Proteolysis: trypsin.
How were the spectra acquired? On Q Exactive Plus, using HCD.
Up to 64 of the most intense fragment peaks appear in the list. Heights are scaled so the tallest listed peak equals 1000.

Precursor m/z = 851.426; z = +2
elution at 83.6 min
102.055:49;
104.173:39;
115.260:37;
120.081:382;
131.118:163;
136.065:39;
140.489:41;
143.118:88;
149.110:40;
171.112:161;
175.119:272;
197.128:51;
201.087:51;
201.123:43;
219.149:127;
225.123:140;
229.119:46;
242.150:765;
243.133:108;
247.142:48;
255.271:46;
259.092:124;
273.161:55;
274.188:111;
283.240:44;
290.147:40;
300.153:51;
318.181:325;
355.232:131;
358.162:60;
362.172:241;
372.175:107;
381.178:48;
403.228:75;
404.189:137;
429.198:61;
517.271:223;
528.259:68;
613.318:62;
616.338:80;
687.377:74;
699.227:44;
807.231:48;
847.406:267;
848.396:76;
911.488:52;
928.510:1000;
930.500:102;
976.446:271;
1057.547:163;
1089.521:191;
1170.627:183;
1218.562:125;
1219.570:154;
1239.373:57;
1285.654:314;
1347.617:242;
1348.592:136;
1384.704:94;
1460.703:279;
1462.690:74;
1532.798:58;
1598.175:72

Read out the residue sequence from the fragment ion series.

Precursor: m/z 851.426; charge: 2+; neutral mass: 1700.837 Da.

y fragments, read from the C-terminus, starting with one water and one proton (19.018):
y1 175.119: +156.101 = R
y2 290.147: +115.028 = D
y3 404.189: +114.042 = N
y4 517.271: +113.082 = L/I
y5 616.338: +99.067 = V
y6 687.377: +71.039 = A
y7 847.406: +160.029 = C(+57.02)
y8 976.446: +129.040 = E
y9 1089.521: +113.075 = L/I
y11 1347.617: +258.096 = maybe E + E
y12 1460.703: +113.086 = L/I
The last y ion falls 241.14 short of MH+, which corresponds to a mass that would fit L/I + Q

The b ions, taken from the N-terminus, build up from a proton (1.007):
b2 242.150: +241.143 = a mass that would fit L/I + Q
b3 355.232: +113.082 = L/I
b5 613.318: +258.086 = maybe E + E

Together the steps give <gap 241.143>L<gap 258.086>LEC[+57.0215]AVLNDR, with each open stretch written as its mass. Mass does not tell L from I, so L stands for either.

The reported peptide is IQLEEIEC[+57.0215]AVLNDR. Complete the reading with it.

241.143 = IQ (calculated 241.143)
258.086 = EE (calculated 258.085)
Peptide mass: 1700.840 Da (calculated).

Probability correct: 99%
Annotated peaks: imm(E) 102.055 | y1 175.119 | b2-NH3 225.123 | b2 242.150 | y2 290.147 | b3 355.232 | internal-LEE 372.175 | y3 404.189 | y4 517.271 | b5 613.318 | y5 616.338 | y6 687.377 | y7 847.406 | y8 976.446 | y9 1089.521 | y11 1347.617 | y12 1460.703
Further peaks fit a co-eluting peptide: AVFVDLEPTVIDEVR (2+), giving b2 171.112 | y2 274.188 | b3 318.181 | y3 403.228 | y8 928.510 | y9 1057.547 | y10 1170.627 | y11 1285.654